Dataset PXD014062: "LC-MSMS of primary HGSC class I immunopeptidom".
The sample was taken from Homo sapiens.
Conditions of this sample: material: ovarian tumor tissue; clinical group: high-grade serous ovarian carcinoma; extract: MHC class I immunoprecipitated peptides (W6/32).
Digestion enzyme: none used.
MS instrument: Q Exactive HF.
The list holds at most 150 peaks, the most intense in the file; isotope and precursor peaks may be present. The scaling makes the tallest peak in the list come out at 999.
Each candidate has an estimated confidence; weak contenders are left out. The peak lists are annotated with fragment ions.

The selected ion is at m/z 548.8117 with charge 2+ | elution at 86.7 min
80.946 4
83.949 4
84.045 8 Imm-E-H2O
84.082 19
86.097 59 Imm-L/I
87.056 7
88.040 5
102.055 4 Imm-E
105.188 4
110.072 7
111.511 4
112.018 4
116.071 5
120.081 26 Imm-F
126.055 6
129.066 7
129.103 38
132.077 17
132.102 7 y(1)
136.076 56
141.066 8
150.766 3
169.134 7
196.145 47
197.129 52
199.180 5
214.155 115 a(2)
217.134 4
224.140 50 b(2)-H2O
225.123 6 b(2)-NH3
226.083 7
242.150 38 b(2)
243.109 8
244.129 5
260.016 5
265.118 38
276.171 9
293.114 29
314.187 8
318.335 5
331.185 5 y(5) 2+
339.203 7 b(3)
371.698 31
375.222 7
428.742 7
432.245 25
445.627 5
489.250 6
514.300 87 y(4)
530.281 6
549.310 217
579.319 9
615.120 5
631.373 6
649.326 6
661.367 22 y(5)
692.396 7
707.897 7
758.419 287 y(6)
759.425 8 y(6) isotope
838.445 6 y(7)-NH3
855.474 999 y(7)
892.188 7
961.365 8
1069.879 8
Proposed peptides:
  QLPPFPREL [99%]
Molecular formula: C52H81N13O13
Calculated monoisotopic mass: 1095.6077 Da
Explained intensity: 69%
Protein match: Ran-binding protein 3 (RANBP3, Q9H6Z4)
Measured neutral mass: 1095.609 Da
Order taken from the database: Q1-L2, P6-E8